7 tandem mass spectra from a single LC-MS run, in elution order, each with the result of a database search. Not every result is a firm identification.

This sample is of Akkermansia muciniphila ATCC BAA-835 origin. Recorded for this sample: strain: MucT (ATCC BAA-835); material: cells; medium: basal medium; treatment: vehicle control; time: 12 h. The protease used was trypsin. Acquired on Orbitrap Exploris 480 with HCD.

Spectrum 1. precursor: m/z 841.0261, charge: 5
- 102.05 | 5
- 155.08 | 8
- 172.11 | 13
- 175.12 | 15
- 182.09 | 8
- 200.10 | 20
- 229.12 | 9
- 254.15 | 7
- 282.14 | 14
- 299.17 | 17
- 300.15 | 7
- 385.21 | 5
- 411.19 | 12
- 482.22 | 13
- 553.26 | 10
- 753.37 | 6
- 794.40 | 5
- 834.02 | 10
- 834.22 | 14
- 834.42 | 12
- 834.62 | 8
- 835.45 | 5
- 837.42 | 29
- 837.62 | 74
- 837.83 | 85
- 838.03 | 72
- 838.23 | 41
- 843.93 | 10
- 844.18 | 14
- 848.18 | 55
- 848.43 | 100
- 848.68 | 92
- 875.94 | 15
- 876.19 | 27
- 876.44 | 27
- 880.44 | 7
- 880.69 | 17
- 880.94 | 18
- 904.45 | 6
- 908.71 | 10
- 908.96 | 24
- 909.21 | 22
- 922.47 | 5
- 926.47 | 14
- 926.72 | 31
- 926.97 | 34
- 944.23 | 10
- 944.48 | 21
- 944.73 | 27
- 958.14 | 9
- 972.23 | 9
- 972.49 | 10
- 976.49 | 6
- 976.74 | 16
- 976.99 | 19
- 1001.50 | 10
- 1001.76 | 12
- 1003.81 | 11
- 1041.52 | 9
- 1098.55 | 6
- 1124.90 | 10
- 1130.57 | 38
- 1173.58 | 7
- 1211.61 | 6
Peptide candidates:
1. QAVEAALEPGILHYQGVHKPWRYNWRYEGERYER [low]
Precursor neutral mass: 4200.094 Da
Matched peaks: 175.12 y1 +R; 958.14 y21+++; 1003.81 y22+++ +H; 1041.52 y23+++ +L; 1130.57 y26+++ +PGI; 1173.58 y27+++ +E; 200.10 b2 +QA; 299.17 b3 +V; 182.09 b2-H2O; 282.14 b3-NH3; 411.19 b4-NH3; 482.22 b5-NH3; 553.26 b6-NH3; 794.40 b8-H2O; 172.11 a2; 837.42 precursor-H2O^5; 837.62 precursor-NH3^5; 300.15 int(AVE); 385.21 int(EAAL); 102.05 immonium E; 837.83 precursor-NH3^5 M+1; 838.03 precursor-NH3^5 M+2; 838.23 precursor-NH3^5 M+3

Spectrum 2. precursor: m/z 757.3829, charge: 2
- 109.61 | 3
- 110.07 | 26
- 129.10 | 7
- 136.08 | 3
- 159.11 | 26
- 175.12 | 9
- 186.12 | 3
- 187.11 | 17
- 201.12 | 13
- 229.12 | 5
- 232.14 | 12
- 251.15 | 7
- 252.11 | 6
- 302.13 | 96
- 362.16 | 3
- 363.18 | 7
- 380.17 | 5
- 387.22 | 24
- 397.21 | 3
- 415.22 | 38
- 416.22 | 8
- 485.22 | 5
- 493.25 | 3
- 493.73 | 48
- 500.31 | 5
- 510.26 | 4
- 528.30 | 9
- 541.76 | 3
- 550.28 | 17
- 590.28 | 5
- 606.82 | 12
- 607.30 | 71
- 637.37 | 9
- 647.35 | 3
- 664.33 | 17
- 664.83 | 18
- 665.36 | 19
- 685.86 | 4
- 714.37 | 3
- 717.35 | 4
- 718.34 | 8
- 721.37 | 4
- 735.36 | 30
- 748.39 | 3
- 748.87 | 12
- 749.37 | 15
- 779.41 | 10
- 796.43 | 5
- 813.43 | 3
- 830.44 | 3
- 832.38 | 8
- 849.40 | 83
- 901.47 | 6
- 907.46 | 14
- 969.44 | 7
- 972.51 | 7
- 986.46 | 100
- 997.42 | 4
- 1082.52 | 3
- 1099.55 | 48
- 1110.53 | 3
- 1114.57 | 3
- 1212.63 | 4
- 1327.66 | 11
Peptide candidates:
1. SVDILHNQPFMGR [high]
Modified residues: none
Chemical formula: C66H104N20O19S
Explained intensity: 92%
Bonds covered: 10 of 12
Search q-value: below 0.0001
Species: Akkermansia muciniphila
Precursor neutral mass: 1512.751 Da
Matched peaks: 175.12 y1 +R; 232.14 y2 +G; 363.18 y3 +M; 607.30 y5 +PF; 735.36 y6 +Q; 849.40 y7 +N; 986.46 y8 +H; 493.73 y8++; 1099.55 y9 +L; 550.28 y9++; 1212.63 y10 +I; 606.82 y10++; 1327.66 y11 +D; 664.33 y11++; 187.11 b2 +SV; 302.13 b3 +D; 415.22 b4 +I; 528.30 b5 +L; 665.36 b6 +H; 779.41 b7 +N; 907.46 b8 +Q; 590.28 y5-NH3; 718.34 y6-NH3; 832.38 y7-NH3; 969.44 y8-NH3; 485.22 y8-NH3++; 1082.52 y9-NH3; 541.76 y9-NH3++; 397.21 b4-H2O; 647.35 b6-H2O; 159.11 a2; 387.22 a4; 500.31 a5; 637.37 a6; 748.87 precursor-NH3++; 201.12 int(DI-CO); 229.12 int(DI); 251.15 int(LH); 252.11 int(HN); 380.17 int(HNQ); 493.25 int(LHNQ); 110.07 immonium H; 664.83 y11++ M+1; 749.37 precursor-NH3++ M+1

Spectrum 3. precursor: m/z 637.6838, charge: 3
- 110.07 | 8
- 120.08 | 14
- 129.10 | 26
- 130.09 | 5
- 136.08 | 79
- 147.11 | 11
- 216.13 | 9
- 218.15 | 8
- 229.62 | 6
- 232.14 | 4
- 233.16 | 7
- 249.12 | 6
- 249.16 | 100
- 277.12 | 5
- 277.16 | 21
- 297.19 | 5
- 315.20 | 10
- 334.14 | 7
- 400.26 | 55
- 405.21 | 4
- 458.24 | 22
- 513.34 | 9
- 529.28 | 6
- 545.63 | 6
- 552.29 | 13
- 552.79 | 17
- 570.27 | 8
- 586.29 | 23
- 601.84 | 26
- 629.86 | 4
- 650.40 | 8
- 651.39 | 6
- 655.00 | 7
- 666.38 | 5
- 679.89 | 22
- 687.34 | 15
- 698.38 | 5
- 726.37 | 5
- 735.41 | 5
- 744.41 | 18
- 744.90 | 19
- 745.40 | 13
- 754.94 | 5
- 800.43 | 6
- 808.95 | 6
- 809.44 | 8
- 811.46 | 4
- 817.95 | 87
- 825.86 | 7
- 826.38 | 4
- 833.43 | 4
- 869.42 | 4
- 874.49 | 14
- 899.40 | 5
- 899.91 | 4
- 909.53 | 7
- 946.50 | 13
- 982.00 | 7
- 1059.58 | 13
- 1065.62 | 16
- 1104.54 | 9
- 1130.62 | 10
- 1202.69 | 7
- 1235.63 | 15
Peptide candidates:
1. YIFEGVHGVMKHLPGVK [high]
Modified residues: none
Chemical formula: C90H139N23O21S
Explained intensity: 64%
Bonds covered: 12 of 16
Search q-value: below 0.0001
Species: Akkermansia muciniphila
Precursor neutral mass: 1910.030 Da
Matched peaks: 147.11 y1 +K; 400.26 y4 +PGV; 513.34 y5 +L; 650.40 y6 +H; 909.53 y8 +MK; 1065.62 y10 +GV; 1202.69 y11 +H; 601.84 y11++; 679.89 y13++ +GV; 744.41 y14++ +E; 817.95 y15++ +F; 545.63 y15+++; 874.49 y16++ +I; 277.16 b2 +YI; 833.43 b15++; 129.10 y1-H2O; 130.09 y1-NH3; 735.41 y14-H2O++; 808.95 y15-H2O++; 249.16 a2; 249.12 int(FE-CO); 277.12 int(FE); 334.14 int(FEG); 110.07 immonium H; 120.08 immonium F; 136.08 immonium Y; 809.44 y15-H2O++ M+1
Another precursor seems to contribute: SKVPLKDELAKGEIIELTGAPEGR (4+, m/z 638.36): 216.13 b2; 232.14 y2; 315.20 b3; 458.24 y4; 586.29 y6; 687.34 y7; 800.43 y8

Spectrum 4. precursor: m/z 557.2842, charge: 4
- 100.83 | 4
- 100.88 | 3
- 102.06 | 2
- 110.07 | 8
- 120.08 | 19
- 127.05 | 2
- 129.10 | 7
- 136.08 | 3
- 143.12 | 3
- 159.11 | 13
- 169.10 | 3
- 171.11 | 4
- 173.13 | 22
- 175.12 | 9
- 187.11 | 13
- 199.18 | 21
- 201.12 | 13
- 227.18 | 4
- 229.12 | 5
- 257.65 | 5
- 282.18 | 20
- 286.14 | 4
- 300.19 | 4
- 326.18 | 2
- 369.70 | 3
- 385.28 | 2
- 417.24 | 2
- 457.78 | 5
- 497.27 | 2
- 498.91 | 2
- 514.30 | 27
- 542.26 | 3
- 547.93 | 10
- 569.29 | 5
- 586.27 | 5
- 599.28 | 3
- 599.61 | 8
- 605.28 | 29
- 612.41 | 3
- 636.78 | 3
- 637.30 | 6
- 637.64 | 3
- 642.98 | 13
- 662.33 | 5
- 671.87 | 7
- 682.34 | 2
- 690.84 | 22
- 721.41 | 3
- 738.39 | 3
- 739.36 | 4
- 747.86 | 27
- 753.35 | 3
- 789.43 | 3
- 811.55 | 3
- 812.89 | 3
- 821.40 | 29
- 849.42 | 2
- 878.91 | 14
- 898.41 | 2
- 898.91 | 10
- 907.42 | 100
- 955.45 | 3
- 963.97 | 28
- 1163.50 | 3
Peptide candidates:
1. VSLIGDFNGWNRESHPLER [high]
Modified residues: none
Chemical formula: C98H148N30O30
Explained intensity: 85%
Bonds covered: 14 of 18
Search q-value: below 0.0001
Species: Akkermansia muciniphila
Precursor neutral mass: 2225.108 Da
Matched peaks: 175.12 y1 +R; 417.24 y3 +LE; 514.30 y4 +P; 257.65 y4++; 326.18 y5++ +H; 738.39 y6 +S; 369.70 y6++; 569.29 y9++ +NRE; 662.33 y10++ +W; 690.84 y11++ +G; 747.86 y12++ +N; 498.91 y12+++; 821.40 y13++ +F; 547.93 y13+++; 878.91 y14++ +D; 586.27 y14+++; 907.42 y15++ +G; 605.28 y15+++; 963.97 y16++ +I; 642.98 y16+++; 187.11 b2 +VS; 300.19 b3 +L; 497.27 y4-NH3; 849.42 y7-H2O; 812.89 y13-NH3++; 898.91 y15-NH3++; 955.45 y16-NH3++; 169.10 b2-H2O; 282.18 b3-H2O; 159.11 a2; 143.12 int(IG-CO); 171.11 int(IG); 173.13 int(SL-CO); 199.18 int(LI-CO); 201.12 int(SL); 227.18 int(LI); 286.14 int(IGD); 102.06 immonium E; 110.07 immonium H; 120.08 immonium F

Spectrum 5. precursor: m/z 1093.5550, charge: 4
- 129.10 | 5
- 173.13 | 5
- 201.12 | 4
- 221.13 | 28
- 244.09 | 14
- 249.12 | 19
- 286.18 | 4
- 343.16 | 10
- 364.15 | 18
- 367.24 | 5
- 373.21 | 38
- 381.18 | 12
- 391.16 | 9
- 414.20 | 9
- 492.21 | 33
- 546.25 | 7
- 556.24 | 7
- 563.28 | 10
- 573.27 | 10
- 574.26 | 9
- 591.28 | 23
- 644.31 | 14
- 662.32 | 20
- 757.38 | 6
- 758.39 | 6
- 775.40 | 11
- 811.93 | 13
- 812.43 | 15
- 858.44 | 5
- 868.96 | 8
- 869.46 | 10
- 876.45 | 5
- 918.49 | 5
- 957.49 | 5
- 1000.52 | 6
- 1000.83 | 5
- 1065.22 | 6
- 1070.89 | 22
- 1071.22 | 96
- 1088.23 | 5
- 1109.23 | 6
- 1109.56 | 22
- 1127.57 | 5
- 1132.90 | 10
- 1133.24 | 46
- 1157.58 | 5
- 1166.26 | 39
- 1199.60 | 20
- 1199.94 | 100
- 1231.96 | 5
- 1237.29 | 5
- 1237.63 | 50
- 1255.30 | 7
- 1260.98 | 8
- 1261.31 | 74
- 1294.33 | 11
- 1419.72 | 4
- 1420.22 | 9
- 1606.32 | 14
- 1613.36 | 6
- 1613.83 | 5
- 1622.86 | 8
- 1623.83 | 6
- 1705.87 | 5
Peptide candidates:
1. TFDQVAITVADPDTIRSWSFGEVVNPETINYRTFKPEK [fairly high]
Modified residues: none
Chemical formula: C198H300N50O62
Explained intensity: 38%
Bonds covered: 14 of 37
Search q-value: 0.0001
Species: Akkermansia muciniphila
Precursor neutral mass: 4370.191 Da
Matched peaks: 373.21 y3 +PEK; 1622.86 y13; 811.93 y13++; 868.96 y14++ +N; 918.49 y15++ +V; 1070.89 y27+++; 1109.23 y28+++ +D; 1132.90 y29+++ +A; 1237.29 y32+++ +ITV; 1260.98 y33+++ +A; 249.12 b2 +TF; 364.15 b3 +D; 492.21 b4 +Q; 591.28 b5 +V; 662.32 b6 +A; 775.40 b7 +I; 876.45 b8 +T; 129.10 y1-H2O; 573.27 b5-H2O; 574.26 b5-NH3; 644.31 b6-H2O; 858.44 b8-H2O; 221.13 a2; 563.28 a5; 286.18 int(AIT); 343.16 int(DQV); 391.16 int(FDQ); 414.20 int(DQVA); 812.43 y13++ M+1; 869.46 y14++ M+1

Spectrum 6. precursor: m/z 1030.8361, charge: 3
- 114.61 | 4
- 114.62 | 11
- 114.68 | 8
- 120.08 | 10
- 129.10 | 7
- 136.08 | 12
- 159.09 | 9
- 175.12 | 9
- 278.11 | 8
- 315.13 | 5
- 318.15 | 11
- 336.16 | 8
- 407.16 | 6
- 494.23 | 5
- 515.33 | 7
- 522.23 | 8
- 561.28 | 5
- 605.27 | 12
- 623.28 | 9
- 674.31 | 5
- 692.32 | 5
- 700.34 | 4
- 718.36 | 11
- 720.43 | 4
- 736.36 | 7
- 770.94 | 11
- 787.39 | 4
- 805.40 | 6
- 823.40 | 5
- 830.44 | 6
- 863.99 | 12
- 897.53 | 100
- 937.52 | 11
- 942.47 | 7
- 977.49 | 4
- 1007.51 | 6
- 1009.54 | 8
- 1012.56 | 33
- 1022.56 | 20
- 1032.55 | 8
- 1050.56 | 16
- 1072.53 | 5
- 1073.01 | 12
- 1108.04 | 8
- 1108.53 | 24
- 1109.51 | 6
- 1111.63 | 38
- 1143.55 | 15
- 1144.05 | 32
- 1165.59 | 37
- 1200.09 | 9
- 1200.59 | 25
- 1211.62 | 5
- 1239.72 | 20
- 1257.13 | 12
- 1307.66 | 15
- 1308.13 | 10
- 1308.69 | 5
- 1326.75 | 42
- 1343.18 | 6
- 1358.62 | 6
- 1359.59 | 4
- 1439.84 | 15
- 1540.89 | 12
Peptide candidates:
1. YNEATLLAAMEGAGKLVHDEELAAAMSER [fairly high]
Modified residues: none
Chemical formula: C131H212N36O46S2
Explained intensity: 20%
Bonds covered: 9 of 28
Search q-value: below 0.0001
Species: Akkermansia muciniphila
Precursor neutral mass: 3089.486 Da
Matched peaks: 175.12 y1 +R; 522.23 y4 +MSE; 1358.62 y12; 942.47 y18++; 1108.04 y21++ +AME; 1143.55 y22++ +A; 1200.09 y23++ +L; 278.11 b2 +YN; 407.16 b3 +E; 692.32 b6 +ATL; 805.40 b7 +L; 674.31 b6-H2O; 787.39 b7-H2O; 136.08 immonium Y; 1144.05 y22++ M+1; 1200.59 y23++ M+1

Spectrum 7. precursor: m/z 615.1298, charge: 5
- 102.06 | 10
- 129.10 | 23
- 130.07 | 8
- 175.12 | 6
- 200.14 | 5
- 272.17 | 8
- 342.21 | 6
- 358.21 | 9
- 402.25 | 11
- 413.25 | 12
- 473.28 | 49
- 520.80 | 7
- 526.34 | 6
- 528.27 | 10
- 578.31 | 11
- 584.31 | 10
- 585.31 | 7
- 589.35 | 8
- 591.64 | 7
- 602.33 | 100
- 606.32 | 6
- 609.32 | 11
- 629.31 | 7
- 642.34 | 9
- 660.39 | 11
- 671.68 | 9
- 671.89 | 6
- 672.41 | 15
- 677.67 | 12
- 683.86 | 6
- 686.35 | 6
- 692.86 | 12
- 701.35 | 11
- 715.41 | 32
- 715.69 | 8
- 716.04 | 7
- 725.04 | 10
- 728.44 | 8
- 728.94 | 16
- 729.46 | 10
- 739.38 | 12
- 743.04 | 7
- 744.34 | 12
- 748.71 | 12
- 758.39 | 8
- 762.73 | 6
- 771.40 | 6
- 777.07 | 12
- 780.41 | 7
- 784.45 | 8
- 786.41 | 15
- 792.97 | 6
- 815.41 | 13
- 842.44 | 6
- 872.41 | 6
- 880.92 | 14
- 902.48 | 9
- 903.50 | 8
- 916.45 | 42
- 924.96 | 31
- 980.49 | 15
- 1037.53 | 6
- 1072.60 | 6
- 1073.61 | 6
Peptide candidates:
1. RLGVRESLEDQTMNMAKAAAALIEANIR [high]
Modified residues: none
Chemical formula: C128H223N41O42S2
Explained intensity: 56%
Bonds covered: 18 of 27
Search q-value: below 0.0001
Species: Akkermansia muciniphila
Precursor neutral mass: 3070.613 Da
Matched peaks: 175.12 y1 +R; 402.25 y3 +NI; 473.28 y4 +A; 602.33 y5 +E; 715.41 y6 +I; 358.21 y6++; 520.80 b9++; 578.31 b10++ +D; 642.34 b11++ +Q; 692.86 b12++ +T; 758.39 b13++ +M; 815.41 b14++ +N; 880.92 b15++ +M; 916.45 b16++ +A; 980.49 b17++ +K; 677.67 b18+++ +A; 701.35 b19+++ +A; 725.04 b20+++ +A; 748.71 b21+++ +A; 786.41 b22+++ +L; 584.31 y5-H2O; 585.31 y5-NH3; 683.86 b12-H2O++; 872.41 b15-NH3++; 200.14 int(AK); 342.21 int(AKAA); 102.06 immonium E
Another precursor seems to contribute: RGQWTDQQLAAKAVELAESILK (4+, m/z 614.59): 528.27 b4; 629.31 b5; 660.39 y6; 744.34 b6